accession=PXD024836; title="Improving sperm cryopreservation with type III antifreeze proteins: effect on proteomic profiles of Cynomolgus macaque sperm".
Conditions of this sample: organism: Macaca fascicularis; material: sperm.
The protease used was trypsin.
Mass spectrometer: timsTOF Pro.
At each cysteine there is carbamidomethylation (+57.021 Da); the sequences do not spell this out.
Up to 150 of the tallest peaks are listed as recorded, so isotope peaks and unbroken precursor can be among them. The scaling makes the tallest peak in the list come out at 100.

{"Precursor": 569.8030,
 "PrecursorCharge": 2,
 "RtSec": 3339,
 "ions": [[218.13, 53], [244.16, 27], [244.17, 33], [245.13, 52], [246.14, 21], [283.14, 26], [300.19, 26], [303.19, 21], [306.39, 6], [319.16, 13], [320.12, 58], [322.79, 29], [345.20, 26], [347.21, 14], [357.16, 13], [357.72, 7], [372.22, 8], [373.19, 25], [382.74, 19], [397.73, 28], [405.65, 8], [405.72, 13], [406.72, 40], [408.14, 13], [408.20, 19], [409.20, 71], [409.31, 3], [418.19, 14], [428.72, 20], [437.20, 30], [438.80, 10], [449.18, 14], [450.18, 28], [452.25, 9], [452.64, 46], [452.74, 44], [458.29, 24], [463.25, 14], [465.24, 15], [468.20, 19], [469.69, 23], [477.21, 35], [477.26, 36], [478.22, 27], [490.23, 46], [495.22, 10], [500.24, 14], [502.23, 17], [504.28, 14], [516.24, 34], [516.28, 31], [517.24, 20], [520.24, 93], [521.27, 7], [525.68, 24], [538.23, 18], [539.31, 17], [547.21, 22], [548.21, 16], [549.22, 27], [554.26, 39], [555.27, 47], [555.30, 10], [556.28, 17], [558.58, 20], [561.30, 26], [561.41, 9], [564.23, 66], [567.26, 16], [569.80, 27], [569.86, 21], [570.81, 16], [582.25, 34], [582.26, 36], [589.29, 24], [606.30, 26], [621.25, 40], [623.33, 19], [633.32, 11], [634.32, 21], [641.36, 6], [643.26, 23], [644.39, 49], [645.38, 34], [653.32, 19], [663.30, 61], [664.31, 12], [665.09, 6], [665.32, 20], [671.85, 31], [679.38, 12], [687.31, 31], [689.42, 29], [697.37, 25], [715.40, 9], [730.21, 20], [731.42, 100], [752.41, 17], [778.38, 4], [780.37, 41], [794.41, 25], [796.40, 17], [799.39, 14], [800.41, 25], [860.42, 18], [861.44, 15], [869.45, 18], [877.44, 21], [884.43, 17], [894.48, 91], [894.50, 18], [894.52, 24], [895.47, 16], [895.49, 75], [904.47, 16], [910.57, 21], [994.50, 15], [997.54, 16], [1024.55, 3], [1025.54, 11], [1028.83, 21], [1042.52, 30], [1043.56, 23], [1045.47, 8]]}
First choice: PFYSSVLTPK (almost certain, 99%)
Precursor error: -13.7 ppm; Share of listed intensity explained: 21%
Labelled peaks: y2 at 244.16; y4 at 458.29; y6 at 644.39; y7 at 731.42; y8 at 894.50; y9^2 at 521.27; b2 at 245.13; b3 at 408.20; b4 at 495.22; b5 at 582.26; b7 at 794.41; b8 at 895.47; y9-NH3 at 1024.55; b4-H2O at 477.21; b5-H2O at 564.23; b6-H2O at 663.30; b8-H2O at 877.44; a5 at 554.26; p-NH3^2 at 561.30; SVL internal at 300.19; b6-H2O iso1 at 664.31